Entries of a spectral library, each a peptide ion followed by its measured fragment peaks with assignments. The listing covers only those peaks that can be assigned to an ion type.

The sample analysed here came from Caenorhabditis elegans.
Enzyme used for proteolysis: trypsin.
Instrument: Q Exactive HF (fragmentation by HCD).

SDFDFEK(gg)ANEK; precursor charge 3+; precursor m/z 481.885
#1 m/z 102.055 I 20 E immonium
#2 m/z 120.081 I 100 F immonium
#3 m/z 129.102 I 30 y1-H2O+
#4 m/z 130.086 I 9 y1-NH3+
#5 m/z 147.113 I 14 y1+
#6 m/z 175.071 I 31 a2+
#7 m/z 203.066 I 29 b2+
#8 m/z 235.108 I 41 internal DF-CO
#9 m/z 249.123 I 5 internal FE-CO
#10 m/z 258.145 I 7 y2-H2O+
#11 m/z 263.103 I 26 internal DF
#12 m/z 276.155 I 5 y2+
#13 m/z 277.118 I 6 internal FE
#14 m/z 378.129 I 6 internal DFD
#15 m/z 390.198 I 12 y3+
#16 m/z 407.706 I 4 y6-H2O++
#17 m/z 461.235 I 25 y4+
#18 m/z 465.162 I 5 b4+
#19 m/z 490.246 I 9 y7++
#20 m/z 519.253 I 4 internal FEK(gg)
#21 m/z 621.294 I 4 y9++
#22 m/z 621.793 I 4 y9++ isotope
#23 m/z 703.373 I 18 y5+
#24 m/z 814.404 I 4 y6-H2O+
#25 m/z 832.416 I 13 y6+
#26 m/z 979.485 I 11 y7+
#27 m/z 1094.512 I 7 y8+
Confidence: firm, 99%

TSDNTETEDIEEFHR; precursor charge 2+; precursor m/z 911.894
#1 m/z 161.092 I 10 a2+
#2 m/z 171.076 I 9 b2-H2O+
#3 m/z 175.119 I 35 y1+
#4 m/z 189.087 I 16 b2+
#5 m/z 216.098 I 10 internal NT
#6 m/z 230.077 I 8 internal DN
#7 m/z 231.097 I 4 internal TE
#8 m/z 286.103 I 15 b3-H2O+
#9 m/z 304.114 I 12 b3+
#10 m/z 312.178 I 29 y2+
#11 m/z 313.114 I 6 internal DNT-H2O
#12 m/z 317.109 I 5 internal SDN
#13 m/z 331.125 I 6 internal DNT
#14 m/z 400.146 I 8 b4-H2O+
#15 m/z 418.157 I 18 b4+
#16 m/z 459.246 I 30 y3+
#17 m/z 501.194 I 15 b5-H2O+
#18 m/z 502.175 I 7 b5-NH3+
#19 m/z 519.205 I 15 b5+
#20 m/z 588.290 I 32 y4+
#21 m/z 630.236 I 14 b6-H2O+
#22 m/z 631.219 I 11 b6-NH3+
#23 m/z 648.247 I 8 b6+
#24 m/z 694.310 I 4 y11-H2O++
#25 m/z 703.317 I 4 y11++
#26 m/z 717.331 I 47 y5+
#27 m/z 731.283 I 4 b7-H2O+
#28 m/z 751.332 I 4 y12-H2O++
#29 m/z 751.827 I 7 y12-NH3++
#30 m/z 760.336 I 8 y12++
#31 m/z 809.342 I 7 y13-NH3++
#32 m/z 817.850 I 8 y13++
#33 m/z 818.351 I 9 y13++ isotope
#34 m/z 830.415 I 43 y6+
#35 m/z 852.857 I 5 y14-NH3++
#36 m/z 902.885 I 15 precursor-H2O++
#37 m/z 903.381 I 29 precursor-NH3++
#38 m/z 945.442 I 49 y7+
#39 m/z 993.363 I 5 b9+
#40 m/z 1056.475 I 6 y8-H2O+
#41 m/z 1074.485 I 49 y8+
#42 m/z 1157.523 I 6 y9-H2O+
#43 m/z 1175.533 I 100 y9+
#44 m/z 1286.567 I 12 y10-H2O+
#45 m/z 1304.575 I 57 y10+
#46 m/z 1387.612 I 4 y11-H2O+
#47 m/z 1405.623 I 27 y11+
#48 m/z 1519.665 I 9 y12+
#49 m/z 1634.697 I 6 y13+
Confidence: firm, 99%

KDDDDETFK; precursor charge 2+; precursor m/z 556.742
#1 m/z 84.045 I 3 E-H2O immonium
#2 m/z 84.081 I 100 K-NH3 immonium
#3 m/z 101.108 I 6 a1+
#4 m/z 102.055 I 4 E immonium
#5 m/z 120.081 I 19 F immonium
#6 m/z 129.102 I 50 y1-H2O+
#7 m/z 130.086 I 14 y1-NH3+
#8 m/z 147.113 I 26 y1+
#9 m/z 226.119 I 3 b2-H2O+
#10 m/z 227.103 I 6 b2-NH3+
#11 m/z 244.129 I 5 b2+
#12 m/z 276.170 I 2 y2-H2O+
#13 m/z 294.181 I 13 y2+
#14 m/z 342.128 I 1 b3-NH3+
#15 m/z 359.156 I 3 b3+
#16 m/z 395.230 I 8 y3+
#17 m/z 474.183 I 3 b4+
#18 m/z 506.261 I 2 y4-H2O+
#19 m/z 524.271 I 6 y4+
#20 m/z 547.735 I 3 precursor-H2O++
#21 m/z 548.228 I 26 precursor-NH3++
#22 m/z 571.199 I 2 b5-H2O+
#23 m/z 572.184 I 2 b5-NH3+
#24 m/z 589.210 I 3 b5+
#25 m/z 639.299 I 5 y5+
#26 m/z 718.254 I 3 b6+
#27 m/z 754.325 I 5 y6+
#28 m/z 801.291 I 4 b7-H2O+
#29 m/z 819.301 I 5 b7+
#30 m/z 869.353 I 12 y7+
#31 m/z 948.359 I 2 b8-H2O+
#32 m/z 966.369 I 6 b8+
#33 m/z 984.380 I 32 y8+
Confidence: firm, 99%

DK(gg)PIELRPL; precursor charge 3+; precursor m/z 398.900
#1 m/z 84.045 I 15 E-H2O immonium
#2 m/z 86.097 I 100 L/I immonium
#3 m/z 88.040 I 6 a1+
#4 m/z 102.055 I 26 E immonium
#5 m/z 114.092 I 13 y1-H2O+
#6 m/z 132.102 I 6 y1+
#7 m/z 211.144 I 16 y2-H2O+
#8 m/z 229.155 I 24 y2+
#9 m/z 340.164 I 6 b2-H2O+
#10 m/z 340.187 I 6 internal PIE
#11 m/z 341.145 I 5 b2-NH3+
#12 m/z 358.172 I 17 b2+
#13 m/z 385.256 I 17 y3+
#14 m/z 410.259 I 6 y7-H2O++
#15 m/z 419.263 I 23 y7++
#16 m/z 455.226 I 7 b3+
#17 m/z 498.340 I 64 y4+
#18 m/z 568.311 I 7 b4+
#19 m/z 609.372 I 23 y5-H2O+
#20 m/z 627.383 I 83 y5+
#21 m/z 740.467 I 25 y6+
#22 m/z 837.521 I 9 y7+
Confidence: firm, 99%

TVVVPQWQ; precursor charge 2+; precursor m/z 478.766
#1 m/z 70.066 I 25 P immonium
#2 m/z 72.081 I 27 V immonium
#3 m/z 74.061 I 6 a1+
#4 m/z 84.045 I 10 Q-NH3 immonium
#5 m/z 101.071 I 15 Q immonium
#6 m/z 130.050 I 28 y1-NH3+
#7 m/z 147.076 I 56 y1+
#8 m/z 159.092 I 34 W immonium
#9 m/z 171.149 I 6 internal VV-CO
#10 m/z 173.128 I 100 a2+
#11 m/z 183.113 I 9 b2-H2O+
#12 m/z 197.129 I 5 internal VP
#13 m/z 198.124 I 6 internal PQ-CO
#14 m/z 199.144 I 6 internal VV
#15 m/z 201.123 I 100 b2+
#16 m/z 226.119 I 50 internal PQ
#17 m/z 282.182 I 4 b3-H2O+
#18 m/z 296.197 I 19 internal VVP
#19 m/z 300.192 I 54 b3+
#20 m/z 316.129 I 18 y2-NH3+
#21 m/z 333.156 I 37 y2+
#22 m/z 371.265 I 4 a4+
#23 m/z 399.260 I 9 b4+
#24 m/z 412.198 I 19 internal PQW
#25 m/z 443.204 I 4 y3-H2O+
#26 m/z 541.240 I 7 y4-NH3+
#27 m/z 558.267 I 33 y4+
#28 m/z 657.334 I 2 y5+
Confidence: firm, 98%